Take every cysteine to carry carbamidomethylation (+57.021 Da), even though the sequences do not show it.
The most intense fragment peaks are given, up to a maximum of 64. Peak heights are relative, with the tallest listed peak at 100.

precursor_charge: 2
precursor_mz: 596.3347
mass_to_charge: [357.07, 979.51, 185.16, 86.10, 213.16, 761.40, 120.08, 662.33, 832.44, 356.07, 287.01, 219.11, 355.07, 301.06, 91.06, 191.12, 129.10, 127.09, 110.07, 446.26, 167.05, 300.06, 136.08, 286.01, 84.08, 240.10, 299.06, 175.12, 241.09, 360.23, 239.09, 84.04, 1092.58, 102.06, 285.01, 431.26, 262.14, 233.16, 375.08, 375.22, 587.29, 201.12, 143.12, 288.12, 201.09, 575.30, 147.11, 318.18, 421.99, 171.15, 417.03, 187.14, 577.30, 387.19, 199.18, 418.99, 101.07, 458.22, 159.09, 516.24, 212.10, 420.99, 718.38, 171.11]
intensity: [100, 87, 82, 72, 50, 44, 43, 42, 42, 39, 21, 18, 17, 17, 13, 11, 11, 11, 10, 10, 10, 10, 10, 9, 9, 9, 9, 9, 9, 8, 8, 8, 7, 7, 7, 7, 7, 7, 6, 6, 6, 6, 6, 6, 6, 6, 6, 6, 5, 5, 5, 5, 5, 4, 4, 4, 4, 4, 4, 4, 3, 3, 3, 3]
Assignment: VLFAVSEAIDK (confidence 99%)
Modified residues: none; Molecular formula: C55H90N12O17; Monoisotopic mass: 1190.6547 Da; Error: +0.1 ppm; Cleavages seen: 10 of 10; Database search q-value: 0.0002; Observed mass: 1190.655 Da; Order taken from the database: none
Annotated peaks:
mz,ion
84.04,immonium E-18
84.08,immonium K-17
86.10,immonium L/I
102.06,immonium E
120.08,immonium F
129.10,y1-18
143.12,internal-AV-28
147.11,y1
171.11,internal-AV
185.16,a2
191.12,internal-FA-28
201.09,internal-EA
213.16,b2
219.11,internal-FA
262.14,y2
288.12,internal-SEA
318.18,internal-FAV
360.23,b3
375.22,y3
431.26,b4
446.26,y4
575.30,y5
662.33,y6
761.40,y7
832.44,y8
979.51,y9
1092.58,y10

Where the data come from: organism=Pseudomonas aeruginosa BWHPSA046. Recorded for this sample: strain: PAO1; material: total cell lysate; extract: streptavidin enrichment of desthiobiotin-clicked proteins. The protein sample was treated with trypsin for digestion. The spectra were recorded on Q Exactive Plus. Note that fragments of known charge are reported as if singly charged.